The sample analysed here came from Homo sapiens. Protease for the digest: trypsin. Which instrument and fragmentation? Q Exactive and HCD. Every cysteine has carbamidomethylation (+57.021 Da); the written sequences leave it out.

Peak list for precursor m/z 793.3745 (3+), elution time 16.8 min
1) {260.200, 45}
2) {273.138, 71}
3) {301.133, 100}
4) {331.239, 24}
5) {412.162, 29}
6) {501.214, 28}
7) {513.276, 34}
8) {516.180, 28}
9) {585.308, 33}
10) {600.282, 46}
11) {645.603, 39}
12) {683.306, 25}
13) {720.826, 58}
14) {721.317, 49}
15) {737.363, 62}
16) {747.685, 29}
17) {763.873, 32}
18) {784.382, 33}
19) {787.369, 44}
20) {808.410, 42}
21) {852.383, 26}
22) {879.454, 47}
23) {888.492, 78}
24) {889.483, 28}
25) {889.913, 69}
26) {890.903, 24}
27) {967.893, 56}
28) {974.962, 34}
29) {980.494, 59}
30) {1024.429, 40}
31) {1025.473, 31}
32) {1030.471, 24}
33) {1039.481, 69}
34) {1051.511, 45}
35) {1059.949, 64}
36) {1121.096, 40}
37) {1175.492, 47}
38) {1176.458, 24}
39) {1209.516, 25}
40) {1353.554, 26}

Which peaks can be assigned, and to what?
- y2+ +LK, 260.200
- y3+ +A, 331.239
- y9+, 888.492
- y10++ +H, 513.276
- y12++ +SG, 585.308
- y16++, 763.873
- y18++ +HD, 889.913
- y20++ +AV, 974.962
- y21++ +E, 1039.481
- y22+++ +Y, 747.685
- b2+ +HY, 301.133
- b4+ +EA, 501.214
- b5+ +V, 600.282
- b7+ +HD, 852.383
- b11+, 1209.516
- b13+ +SG, 1353.554
- b19++, 967.893
- b20++ +L, 1024.429
- b21++ +A, 1059.949
- y21-H2O++, 1030.471
- b3-H2O+, 412.162
- a2+, 273.138
- precursor-H2O+++, 787.369

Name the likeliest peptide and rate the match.
HYEAVHDAGNDSGHGGESNLALK
Posterior probability: 99%